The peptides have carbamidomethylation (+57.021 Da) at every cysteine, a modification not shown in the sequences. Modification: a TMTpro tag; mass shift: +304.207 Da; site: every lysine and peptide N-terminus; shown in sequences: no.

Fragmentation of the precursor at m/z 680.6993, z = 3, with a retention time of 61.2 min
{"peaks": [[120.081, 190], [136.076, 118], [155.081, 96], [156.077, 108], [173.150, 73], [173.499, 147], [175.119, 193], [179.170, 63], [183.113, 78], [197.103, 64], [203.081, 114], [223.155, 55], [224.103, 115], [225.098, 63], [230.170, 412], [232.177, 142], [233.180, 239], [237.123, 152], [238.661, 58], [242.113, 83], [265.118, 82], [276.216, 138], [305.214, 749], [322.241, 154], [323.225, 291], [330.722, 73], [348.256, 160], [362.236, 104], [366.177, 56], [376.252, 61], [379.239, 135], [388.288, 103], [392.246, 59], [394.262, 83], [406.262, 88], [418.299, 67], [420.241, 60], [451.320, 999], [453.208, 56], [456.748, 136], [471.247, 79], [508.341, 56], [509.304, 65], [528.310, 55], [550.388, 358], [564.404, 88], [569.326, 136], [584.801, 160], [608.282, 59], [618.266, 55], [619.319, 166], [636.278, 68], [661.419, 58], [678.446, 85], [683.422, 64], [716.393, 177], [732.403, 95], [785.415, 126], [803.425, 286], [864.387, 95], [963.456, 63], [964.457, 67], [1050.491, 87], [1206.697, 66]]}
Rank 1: GPCLLAGVESPTHEIR
Probability: 0.60
Precursor neutral mass: 2039.076 Da
Annotation: 305.21: tag ion; 803.43: b13-H2O++; 175.12: y1; 619.32: b3; 362.24: b1; 732.40: b4

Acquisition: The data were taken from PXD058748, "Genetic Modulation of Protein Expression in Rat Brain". The sample material stems from Rattus norvegicus. Sample conditions: material: whole brain. Cleavage enzyme: trypsin. The spectra come from Orbitrap Fusion, and fragmentation was by HCD.